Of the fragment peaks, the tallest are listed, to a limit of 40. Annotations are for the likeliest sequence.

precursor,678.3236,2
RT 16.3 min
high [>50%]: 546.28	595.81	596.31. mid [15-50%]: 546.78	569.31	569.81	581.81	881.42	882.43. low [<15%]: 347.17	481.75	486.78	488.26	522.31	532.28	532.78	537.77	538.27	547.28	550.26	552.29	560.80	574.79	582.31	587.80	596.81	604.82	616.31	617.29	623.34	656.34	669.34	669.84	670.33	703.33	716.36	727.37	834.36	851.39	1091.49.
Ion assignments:
y4: 522.31
y8: 881.42
y10++: 569.31
b3: 347.17
b5: 532.28
b7: 703.33
b8: 834.36
b9++: 481.75
b10: 1091.49
b10++: 546.28
b11++: 595.81
parent-H2O++: 669.34
Candidate: SMQKGGNMKEVF
Confidence in the match: 99%
Calculated mass: 1354.6373 Da
Precursor mass error: -3.5 ppm
Matched intensity: 45%
Bond coverage: 9 of 11
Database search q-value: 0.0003
Precursor neutral mass: 1354.633 Da
Termini: one end was not made by the enzyme

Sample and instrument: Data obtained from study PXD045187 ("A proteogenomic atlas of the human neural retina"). Origin (species): Homo sapiens. Experimental condition: material: neural retina; clinical group: healthy (no visual impairment). The protease used was chymotrypsin. Acquisition was done on timsTOF Pro 2. Fragment masses are of low resolution, good to about 0.5 m/z.